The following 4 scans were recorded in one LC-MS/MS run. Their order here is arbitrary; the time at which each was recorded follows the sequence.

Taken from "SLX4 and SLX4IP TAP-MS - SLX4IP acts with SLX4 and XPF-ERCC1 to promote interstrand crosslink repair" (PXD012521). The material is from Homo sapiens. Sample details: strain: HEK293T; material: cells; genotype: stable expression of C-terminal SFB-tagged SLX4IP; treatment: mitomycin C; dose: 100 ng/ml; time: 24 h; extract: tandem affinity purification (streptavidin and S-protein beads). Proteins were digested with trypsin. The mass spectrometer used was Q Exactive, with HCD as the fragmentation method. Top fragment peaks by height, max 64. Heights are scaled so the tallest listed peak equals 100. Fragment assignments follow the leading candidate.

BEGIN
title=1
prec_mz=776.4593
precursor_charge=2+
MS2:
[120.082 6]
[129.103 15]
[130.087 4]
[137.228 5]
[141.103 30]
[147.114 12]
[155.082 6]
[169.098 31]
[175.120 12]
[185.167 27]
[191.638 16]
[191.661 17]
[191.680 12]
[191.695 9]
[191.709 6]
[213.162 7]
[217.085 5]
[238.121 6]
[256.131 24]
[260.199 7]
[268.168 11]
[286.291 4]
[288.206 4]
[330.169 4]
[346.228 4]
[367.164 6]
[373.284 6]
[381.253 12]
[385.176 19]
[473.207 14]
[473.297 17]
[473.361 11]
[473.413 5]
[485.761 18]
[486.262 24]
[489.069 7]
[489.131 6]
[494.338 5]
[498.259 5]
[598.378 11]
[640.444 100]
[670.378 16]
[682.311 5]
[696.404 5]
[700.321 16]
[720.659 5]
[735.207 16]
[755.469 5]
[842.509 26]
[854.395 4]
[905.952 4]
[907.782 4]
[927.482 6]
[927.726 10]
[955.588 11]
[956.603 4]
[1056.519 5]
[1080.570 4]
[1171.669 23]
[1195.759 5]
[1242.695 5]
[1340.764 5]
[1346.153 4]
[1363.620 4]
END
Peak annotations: 640.44 y6+ | 185.17 a2+ | 842.51 y8+ | 256.13 internal-PAS | 1171.67 y11+ | 385.18 internal-PASE | 670.38 y13++ | 129.10 y1-H2O+ | 381.25 b4+ | 147.11 y1+ | 268.17 internal-PGL | 955.59 y9+ | 260.20 y2+ | 213.16 b2+ | 238.12 internal-PAS-H2O | 373.28 y3+ | 494.34 internal-PGLLL | 1242.70 y12+ | 755.47 y7+ | 498.26 internal-PASEL | 330.17 internal-SEL | 130.09 y1-NH3+
ID: VLPASELSDPGLLLK
Reliability: 0.99
Recorded at 64.2 min

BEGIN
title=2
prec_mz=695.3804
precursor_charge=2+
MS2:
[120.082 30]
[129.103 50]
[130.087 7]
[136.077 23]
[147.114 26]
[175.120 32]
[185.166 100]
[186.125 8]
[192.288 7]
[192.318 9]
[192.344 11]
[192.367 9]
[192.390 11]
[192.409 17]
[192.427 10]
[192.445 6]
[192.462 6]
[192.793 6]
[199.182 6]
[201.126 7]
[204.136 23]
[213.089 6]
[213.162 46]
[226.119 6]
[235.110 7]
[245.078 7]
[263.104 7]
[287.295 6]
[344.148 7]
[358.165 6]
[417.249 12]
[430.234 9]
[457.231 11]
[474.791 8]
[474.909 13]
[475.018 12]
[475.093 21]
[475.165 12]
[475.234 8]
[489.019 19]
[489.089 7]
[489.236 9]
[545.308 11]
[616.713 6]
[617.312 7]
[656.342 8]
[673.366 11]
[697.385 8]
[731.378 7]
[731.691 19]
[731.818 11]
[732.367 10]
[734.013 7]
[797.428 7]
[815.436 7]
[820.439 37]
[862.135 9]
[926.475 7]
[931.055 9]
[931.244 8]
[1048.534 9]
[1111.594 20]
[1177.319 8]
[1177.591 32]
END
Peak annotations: 185.17 a2+ | 129.10 y1-H2O+ | 213.16 b2+ | 820.44 y7+ | 1177.59 y10+ | 120.08 F immonium | 147.11 y1+ | 204.14 y2+ | 417.25 y4+ | 545.31 y5+ | 673.37 y6+ | 457.23 b4+ | 656.34 y6-NH3+ | 186.13 y2-H2O+ | 344.15 internal-VED | 130.09 y1-NH3+ | 245.08 internal-ED | 358.17 internal-EDI
ID: LVEDIFQQNVGK
Reliability: 0.99
Recorded at 45.4 min

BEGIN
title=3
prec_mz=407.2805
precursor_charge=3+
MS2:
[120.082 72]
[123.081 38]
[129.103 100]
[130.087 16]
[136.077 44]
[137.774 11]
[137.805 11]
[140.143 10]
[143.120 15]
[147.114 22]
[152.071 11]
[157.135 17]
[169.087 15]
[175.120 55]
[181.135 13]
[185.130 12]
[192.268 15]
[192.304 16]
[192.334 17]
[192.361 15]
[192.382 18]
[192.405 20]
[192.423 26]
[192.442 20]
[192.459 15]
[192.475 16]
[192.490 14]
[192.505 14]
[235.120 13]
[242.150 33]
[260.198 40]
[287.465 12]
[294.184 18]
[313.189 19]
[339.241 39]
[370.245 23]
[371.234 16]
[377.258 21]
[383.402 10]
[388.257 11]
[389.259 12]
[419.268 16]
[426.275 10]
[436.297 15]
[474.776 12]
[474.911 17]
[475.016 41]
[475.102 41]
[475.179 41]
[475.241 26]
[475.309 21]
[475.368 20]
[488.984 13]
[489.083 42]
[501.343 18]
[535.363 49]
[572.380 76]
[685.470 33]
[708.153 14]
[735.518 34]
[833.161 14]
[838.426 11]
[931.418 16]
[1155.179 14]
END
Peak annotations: 129.10 y1-H2O+ | 572.38 y5+ | 535.36 b5+ | 260.20 y2+ | 339.24 b3+ | 685.47 y6+ | 370.25 y3-H2O+ | 147.11 y1+ | 313.19 internal-AIQ | 294.18 internal-PPV | 501.34 y4+ | 419.27 b4-NH3+ | 130.09 y1-NH3+ | 371.23 y3-NH3+ | 436.30 b4+ | 388.26 y3+ | 426.28 internal-LAIQ
ID: KLPPVLAIQLK
Reliability: 0.99
Recorded at 49.5 min

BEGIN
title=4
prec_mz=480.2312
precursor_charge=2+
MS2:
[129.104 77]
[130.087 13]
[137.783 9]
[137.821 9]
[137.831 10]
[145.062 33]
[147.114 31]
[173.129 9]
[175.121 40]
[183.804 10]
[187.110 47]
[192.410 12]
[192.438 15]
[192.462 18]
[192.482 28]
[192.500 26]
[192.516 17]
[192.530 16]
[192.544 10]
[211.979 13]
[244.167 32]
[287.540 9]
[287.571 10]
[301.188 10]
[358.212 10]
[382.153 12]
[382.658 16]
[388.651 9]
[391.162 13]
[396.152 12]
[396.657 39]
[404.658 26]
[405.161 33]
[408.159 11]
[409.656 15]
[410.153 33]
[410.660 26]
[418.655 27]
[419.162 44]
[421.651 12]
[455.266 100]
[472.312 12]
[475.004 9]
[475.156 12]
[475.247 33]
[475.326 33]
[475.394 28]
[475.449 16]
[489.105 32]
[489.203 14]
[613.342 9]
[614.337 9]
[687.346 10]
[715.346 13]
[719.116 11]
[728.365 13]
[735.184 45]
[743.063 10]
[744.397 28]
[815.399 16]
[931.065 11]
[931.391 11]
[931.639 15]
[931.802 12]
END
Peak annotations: 455.27 y5+ | 129.10 y1-H2O+ | 187.11 y2-NH3+ | 145.06 b2+ | 147.11 y1+ | 815.40 y9+ | 728.37 y8+ | 130.09 y1-NH3+ | 301.19 y3+ | 358.21 y4+ | 613.34 y7+
ID: SGSDGTPGPGK
Reliability: 0.99
Recorded at 4.1 min